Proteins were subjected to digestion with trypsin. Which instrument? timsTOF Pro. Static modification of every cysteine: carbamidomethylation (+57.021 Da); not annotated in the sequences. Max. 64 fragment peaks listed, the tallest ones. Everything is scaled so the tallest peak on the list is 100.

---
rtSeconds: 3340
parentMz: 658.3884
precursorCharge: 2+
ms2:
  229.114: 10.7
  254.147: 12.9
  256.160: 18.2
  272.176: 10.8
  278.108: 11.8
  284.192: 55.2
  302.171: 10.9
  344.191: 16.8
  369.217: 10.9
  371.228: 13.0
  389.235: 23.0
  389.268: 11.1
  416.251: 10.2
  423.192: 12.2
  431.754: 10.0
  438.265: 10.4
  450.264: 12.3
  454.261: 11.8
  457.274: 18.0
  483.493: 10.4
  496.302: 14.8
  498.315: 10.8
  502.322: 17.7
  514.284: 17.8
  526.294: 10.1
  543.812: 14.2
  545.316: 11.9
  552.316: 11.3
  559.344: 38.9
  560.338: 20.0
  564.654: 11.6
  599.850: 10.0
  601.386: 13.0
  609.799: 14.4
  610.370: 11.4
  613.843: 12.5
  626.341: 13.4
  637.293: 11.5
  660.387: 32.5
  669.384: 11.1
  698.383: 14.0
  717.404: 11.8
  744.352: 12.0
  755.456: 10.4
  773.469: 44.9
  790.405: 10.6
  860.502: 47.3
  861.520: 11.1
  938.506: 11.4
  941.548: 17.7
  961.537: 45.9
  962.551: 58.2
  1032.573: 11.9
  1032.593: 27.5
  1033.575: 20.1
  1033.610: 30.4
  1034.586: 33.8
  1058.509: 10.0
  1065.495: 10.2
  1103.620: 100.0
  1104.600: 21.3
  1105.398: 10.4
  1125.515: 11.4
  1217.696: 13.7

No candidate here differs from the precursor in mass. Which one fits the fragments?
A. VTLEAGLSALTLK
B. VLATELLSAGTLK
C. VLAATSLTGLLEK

C: VLAATSLTGLLEK.

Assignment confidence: 0.99
Fragment matches: b(3) 284.192, int(TSL) 302.171, y(3)-H2O 371.228, y(3) 389.235, b(5)-H2O 438.265, y(4) 502.322, y(11)-NH3 2+ 543.812, y(11) 2+ 552.316, y(5) 559.344, y(12)-H2O 2+ 599.850, y(6) 660.387, y(7)-H2O 755.456, y(7) 773.469, y(8) 860.502, y(9) 961.537, y(10) 1032.593, y(11) 1103.620